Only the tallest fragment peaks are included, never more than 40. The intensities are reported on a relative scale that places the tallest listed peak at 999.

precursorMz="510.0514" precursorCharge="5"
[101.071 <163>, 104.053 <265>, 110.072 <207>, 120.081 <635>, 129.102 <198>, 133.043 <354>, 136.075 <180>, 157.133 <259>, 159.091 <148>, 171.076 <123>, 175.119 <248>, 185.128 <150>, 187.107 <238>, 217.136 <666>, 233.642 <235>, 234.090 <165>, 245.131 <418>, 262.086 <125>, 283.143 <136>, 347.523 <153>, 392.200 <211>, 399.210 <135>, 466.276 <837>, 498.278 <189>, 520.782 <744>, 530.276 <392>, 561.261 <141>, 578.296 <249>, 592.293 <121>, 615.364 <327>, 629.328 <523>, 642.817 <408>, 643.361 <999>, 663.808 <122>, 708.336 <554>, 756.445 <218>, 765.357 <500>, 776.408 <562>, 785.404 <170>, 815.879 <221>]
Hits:
1) LREMLIC(+57.02)TNMEDLREQTHTR - almost certain, 99%
PTMs: carbamidomethylation on C7; Formula: C103H176N34O35S3; Theoretical neutral mass: 2545.2199 Da; Error: +0.3 ppm; Matched intensity: 58%; Cleavages seen: 10 of 19; Organism: Homo sapiens; Residues whose order the peaks leave open: L1-M4, L13-T19
Fragment matches:
- Q immonium, 101.071
- M immonium, 104.053
- H immonium, 110.072
- C(cam) immonium, 133.043
- y1, 175.119
- internal-ML-CO, 217.136
- internal-C(+57.02)T-CO, 234.090
- internal-ML, 245.131
- internal-C(+57.02)T, 262.086
- y8+++, 347.523
- y8++, 520.782
- b4, 530.276
- y9++, 578.296
- a5, 615.364
- y10++, 642.817
- b5, 643.361
- y11++, 708.336
- b6, 756.445
- y12++, 765.357
- y13++, 815.879

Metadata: The specimen is from Homo sapiens. Experimental condition: material: ejaculated spermatozoa. Digestion was done with trypsin. The fragments were produced by HCD.